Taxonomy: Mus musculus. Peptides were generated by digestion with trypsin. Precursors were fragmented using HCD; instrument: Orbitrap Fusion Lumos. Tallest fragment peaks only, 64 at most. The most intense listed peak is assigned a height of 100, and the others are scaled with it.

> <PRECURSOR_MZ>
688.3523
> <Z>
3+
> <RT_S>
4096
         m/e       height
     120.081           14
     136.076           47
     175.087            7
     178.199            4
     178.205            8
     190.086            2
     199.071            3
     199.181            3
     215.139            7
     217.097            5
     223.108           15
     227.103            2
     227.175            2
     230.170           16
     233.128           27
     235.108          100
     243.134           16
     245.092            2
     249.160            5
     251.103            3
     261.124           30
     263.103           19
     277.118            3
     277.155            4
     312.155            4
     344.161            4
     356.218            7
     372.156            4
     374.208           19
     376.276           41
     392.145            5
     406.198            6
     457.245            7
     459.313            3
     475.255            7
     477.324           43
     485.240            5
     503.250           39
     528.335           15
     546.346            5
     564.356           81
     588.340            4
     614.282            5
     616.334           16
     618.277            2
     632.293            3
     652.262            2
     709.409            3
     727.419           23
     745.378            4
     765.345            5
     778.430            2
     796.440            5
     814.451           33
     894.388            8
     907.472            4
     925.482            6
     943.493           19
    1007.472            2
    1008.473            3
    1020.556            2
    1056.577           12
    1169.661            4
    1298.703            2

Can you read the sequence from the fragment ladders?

The precursor ion at m/z 688.3523 carries charge 3+, so its neutral mass is 2062.035 Da.

Start at 19.018 (water plus a proton) and follow the y series from the C-terminus:
y1 376.276: +357.258 = K(+229.16)
y2 477.324: +101.048 = T
y3 564.356: +87.032 = S
y4 727.419: +163.063 = Y
y5 814.451: +87.032 = S
y6 943.493: +129.042 = E
y7 1056.577: +113.084 = L/I
y8 1169.661: +113.084 = L/I
y9 1298.703: +129.042 = E
Gap from the last y ion to MH+: 764.34 = a stretch of undetermined residues

b ions, from the N-terminus, starting at a proton (1.007):
b2 263.103: +262.096 = maybe D + F, or M + M; order not shown
b3 392.145: +129.042 = E
b5 652.262: +260.117 = maybe L/I + M(+15.99), or P + Y; order not shown
b6 765.345: +113.083 = L/I
b7 894.388: +129.043 = E
b8 1007.472: +113.084 = L/I

Combined: (262.096 Da)E(260.117 Da)LELLESYSTK(tmt). These steps give only the mass of each gap. I and L are not distinguished.

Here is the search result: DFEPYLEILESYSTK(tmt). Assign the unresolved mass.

Gap 262.096 -> DF (262.095)
Gap 260.117 -> PY (260.116)
The whole peptide comes to 2062.035 Da, against 2062.035 measured.

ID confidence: 0.99
Assigned peaks:
imm F: 120.081
imm Y: 136.076
internal IL-CO: 199.181
internal LE-CO: 215.139
internal SY-CO: 223.108
internal EP: 227.103
internal IL: 227.175
whole tag: 230.170
internal PY-CO: 233.128
a_2: 235.108
internal LE: 243.134
b_2-H2O: 245.092
internal YL-CO: 249.160
internal SY: 251.103
internal PY: 261.124
b_2: 263.103
internal FE: 277.118
internal YL: 277.155
internal LEI: 356.218
internal PYL: 374.208
y_1: 376.276
b_3: 392.145
internal YLE: 406.198
y_2-H2O: 459.313
y_2: 477.324
internal EPYL: 503.250
y_3-H2O: 546.346
y_3: 564.356
internal PYLEI: 616.334
b_5: 652.262
y_4-H2O: 709.409
y_4: 727.419
b_6: 765.345
y_5-H2O: 796.440
y_5: 814.451
b_7: 894.388
y_6-H2O: 925.482
y_6: 943.493
b_8: 1007.472
b_8+i: 1008.473
y_7: 1056.577
y_8: 1169.661
y_9: 1298.703